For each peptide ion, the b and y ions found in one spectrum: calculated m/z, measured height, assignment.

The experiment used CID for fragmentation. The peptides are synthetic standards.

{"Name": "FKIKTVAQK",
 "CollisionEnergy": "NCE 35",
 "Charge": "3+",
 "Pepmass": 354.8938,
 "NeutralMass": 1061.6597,
 "moz": [138.089, 138.589, 147.113, 173.608, 195.131, 273.666, 275.171, 276.171, 309.702, 337.713, 346.208, 359.237, 389.255, 394.255, 394.755, 445.277, 458.303, 458.784, 517.350, 546.325, 618.397, 674.420, 717.466, 787.504, 788.503],
 "int": [1, 1, 13, 16, 1, 1, 4, 41, 24, 26, 92, 12, 24, 86, 33, 76, 36, 39, 100, 28, 1, 2, 1, 1, 1],
 "ion": ["y2^2", "b2^2", "y1", "y3^2", "b3^2", "y5^2", "y2", "b2", "b5^2", "y6^2", "y3", "b6^2", "b3", "y7^2", "b7^2", "y4", "y8^2", "b8^2", "b4", "y5", "b5", "y6", "b6", "y7", "b7"]}

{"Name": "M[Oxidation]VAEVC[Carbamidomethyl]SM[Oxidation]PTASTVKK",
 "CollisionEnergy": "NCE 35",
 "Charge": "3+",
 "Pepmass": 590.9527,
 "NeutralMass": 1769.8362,
 "moz": [238.166, 247.111, 275.208, 281.682, 317.200, 318.148, 374.276, 416.250, 447.191, 475.324, 489.768, 533.284, 546.259, 562.356, 613.299, 633.393, 662.834, 706.290, 727.355, 734.441, 762.873, 793.322, 812.408, 812.873, 831.493, 940.357, 978.529, 1065.561, 1138.458, 1225.592, 1296.527, 1324.660, 1397.575, 1496.643],
 "int": [1, 5, 1, 1, 1, 3, 1, 5, 2, 1, 1, 3, 2, 1, 13, 1, 13, 1, 21, 1, 100, 1, 7, 7, 9, 1, 1, 1, 1, 1, 1, 1, 1, 1],
 "ion": ["y4^2", "b2", "y2", "y5^2", "y6^2", "b3", "y3", "y8^2", "b4", "y4", "y9^2", "y10^2", "b5", "y5", "y11^2", "y6", "y12^2", "b6", "y13^2", "y7", "y14^2", "b7", "y15^2", "b15^2", "y8", "b8", "y9", "y10", "b10", "y11", "b12", "y12", "b13", "b14"]}

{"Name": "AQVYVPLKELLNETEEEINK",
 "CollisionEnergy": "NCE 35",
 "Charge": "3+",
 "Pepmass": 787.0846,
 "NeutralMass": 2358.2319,
 "moz": [261.156, 299.171, 374.240, 381.187, 431.711, 450.271, 462.235, 496.233, 503.282, 514.792, 561.303, 571.334, 609.796, 627.876, 632.325, 658.356, 666.338, 684.898, 749.419, 761.368, 771.440, 794.907, 799.943, 851.449, 862.415, 864.464, 899.975, 928.986, 949.509, 991.458, 993.507, 1028.578, 1031.041, 1050.049, 1080.575, 1105.501, 1141.662, 1144.605, 1218.585, 1254.746, 1331.669, 1368.789, 1460.712, 1497.831, 1588.807, 1598.879, 1727.921, 1898.012],
 "int": [3, 7, 3, 1, 1, 1, 4, 1, 4, 1, 15, 4, 2, 9, 6, 1, 1, 5, 16, 11, 1, 1, 1, 1, 18, 7, 76, 6, 26, 6, 10, 2, 92, 13, 100, 12, 4, 1, 3, 4, 1, 1, 1, 1, 1, 1, 1, 1],
 "ion": ["y2", "b3", "y3", "y6^2", "y7^2", "b8^2", "b4", "y8^2", "y4", "b9^2", "b5", "b10^2", "y10^2", "b11^2", "y5", "b6", "y11^2", "b12^2", "b13^2", "y6", "b7", "y13^2", "b14^2", "y14^2", "y7", "b15^2", "y15^2", "b16^2", "y16^2", "y8", "b17^2", "b9", "y17^2", "b18^2", "y18^2", "y9", "b10", "y19^2", "y10", "b11", "y11", "b12", "y12", "b13", "y13", "b14", "b15", "y16"]}

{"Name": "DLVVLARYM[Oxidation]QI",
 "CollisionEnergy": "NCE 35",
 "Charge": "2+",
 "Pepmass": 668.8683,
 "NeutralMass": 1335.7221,
 "moz": [229.118, 260.160, 328.187, 384.242, 399.202, 407.196, 427.255, 465.774, 505.279, 539.292, 540.339, 554.813, 570.259, 603.321, 611.355, 611.376, 726.360, 767.477, 797.397, 910.482, 930.541, 1009.550, 1077.576, 1108.618, 1205.635],
 "int": [11, 13, 31, 1, 6, 15, 30, 5, 9, 16, 40, 64, 46, 100, 41, 41, 32, 41, 53, 43, 31, 34, 60, 12, 6],
 "ion": ["b2", "y2", "b3", "b7^2", "y6^2", "y3", "b4", "b8^2", "y8^2", "b9^2", "b5", "y9^2", "y4", "b10^2", "y10^2", "b6", "y5", "b7", "y6", "y7", "b8", "y8", "b9", "y9", "b10"]}

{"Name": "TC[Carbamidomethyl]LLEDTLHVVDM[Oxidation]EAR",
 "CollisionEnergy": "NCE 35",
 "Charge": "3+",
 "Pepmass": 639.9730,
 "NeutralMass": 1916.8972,
 "moz": [246.156, 261.621, 262.086, 319.134, 375.170, 375.199, 418.203, 486.732, 488.254, 522.234, 542.261, 543.274, 591.795, 593.798, 617.296, 651.311, 698.842, 715.833, 732.323, 736.329, 772.360, 772.375, 828.917, 833.371, 835.398, 836.881, 872.400, 908.932, 946.455, 972.457, 1083.514, 1085.541, 1182.582],
 "int": [2, 1, 12, 1, 9, 9, 1, 3, 4, 6, 3, 1, 4, 6, 7, 4, 1, 21, 1, 5, 56, 56, 100, 1, 4, 2, 1, 2, 1, 2, 1, 1, 1],
 "ion": ["y2", "y4^2", "b2", "y5^2", "b3", "y3", "y7^2", "y8^2", "b4", "y4", "b9^2", "y9^2", "b10^2", "y10^2", "b5", "y11^2", "b12^2", "y12^2", "b6", "y6", "b13^2", "y13^2", "y14^2", "b7", "y7", "b14^2", "b15^2", "y15^2", "b8", "y8", "b9", "y9", "b10"]}

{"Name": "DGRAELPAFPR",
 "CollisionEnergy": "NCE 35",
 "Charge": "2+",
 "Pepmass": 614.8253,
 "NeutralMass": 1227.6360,
 "moz": [175.119, 272.172, 294.169, 321.664, 329.157, 370.190, 400.194, 405.709, 415.232, 419.240, 490.277, 527.769, 529.237, 557.312, 587.330, 642.321, 700.414, 739.373, 810.410, 829.457, 900.494, 957.479, 1054.532, 1056.595],
 "int": [1, 2, 1, 1, 3, 1, 1, 1, 1, 1, 1, 1, 7, 100, 12, 2, 10, 1, 3, 3, 8, 9, 1, 1],
 "ion": ["y1", "y2", "y5^2", "b6^2", "b3", "b7^2", "b4", "b8^2", "y7^2", "y3", "y4", "b10^2", "b5", "y10^2", "y5", "b6", "y6", "b7", "b8", "y7", "y8", "b9", "b10", "y9"]}